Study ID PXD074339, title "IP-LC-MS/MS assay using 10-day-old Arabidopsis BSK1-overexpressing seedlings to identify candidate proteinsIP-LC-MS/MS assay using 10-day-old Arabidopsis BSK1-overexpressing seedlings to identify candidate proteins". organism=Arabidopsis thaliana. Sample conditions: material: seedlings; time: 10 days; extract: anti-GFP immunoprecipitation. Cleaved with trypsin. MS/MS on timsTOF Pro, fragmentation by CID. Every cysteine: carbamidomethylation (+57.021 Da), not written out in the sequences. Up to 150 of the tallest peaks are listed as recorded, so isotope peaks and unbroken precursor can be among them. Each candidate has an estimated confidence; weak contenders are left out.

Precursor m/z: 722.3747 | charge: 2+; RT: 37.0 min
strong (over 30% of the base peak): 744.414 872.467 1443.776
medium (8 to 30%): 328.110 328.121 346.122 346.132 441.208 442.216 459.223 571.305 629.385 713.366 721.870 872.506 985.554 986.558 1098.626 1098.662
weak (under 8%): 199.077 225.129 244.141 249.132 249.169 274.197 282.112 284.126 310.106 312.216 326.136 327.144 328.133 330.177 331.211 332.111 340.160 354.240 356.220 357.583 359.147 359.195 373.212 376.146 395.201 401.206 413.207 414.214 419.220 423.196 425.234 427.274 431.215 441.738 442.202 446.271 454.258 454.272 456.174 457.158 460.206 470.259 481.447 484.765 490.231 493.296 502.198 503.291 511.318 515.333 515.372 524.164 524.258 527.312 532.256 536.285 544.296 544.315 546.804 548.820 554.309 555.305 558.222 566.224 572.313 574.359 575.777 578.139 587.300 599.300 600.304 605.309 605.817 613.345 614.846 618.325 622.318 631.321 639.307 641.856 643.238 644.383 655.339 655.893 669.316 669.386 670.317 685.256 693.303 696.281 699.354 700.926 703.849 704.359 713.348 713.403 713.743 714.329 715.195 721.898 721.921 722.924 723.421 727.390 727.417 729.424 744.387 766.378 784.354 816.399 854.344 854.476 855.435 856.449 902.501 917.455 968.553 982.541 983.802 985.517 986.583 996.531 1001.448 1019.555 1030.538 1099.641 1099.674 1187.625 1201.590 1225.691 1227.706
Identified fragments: y3 at 331.211, y5 at 515.333, y6 at 629.385, y7 at 744.387, y8 at 872.467, y9 at 985.554, y10 at 1098.626, b3 at 346.122, y4-NH3 at 427.274, y7-NH3 at 727.390, y8-NH3 at 855.435, y9-NH3 2+ at 484.765, y11-NH3 2+ at 605.817, b3-H2O at 328.110, b4-H2O at 441.208, precursor-H2O 2+ at 713.366, int ELI at 356.220, y9 isotope at 986.558
Putative IDs:
1) ESELIQDNALGVR (0.99)
Calculated mass: 1442.7365 Da | Mass error: -1.2 ppm | Measured neutral mass: 1442.735 Da | Stretches of unproven order: E1-E3, A9-L10, G11-R13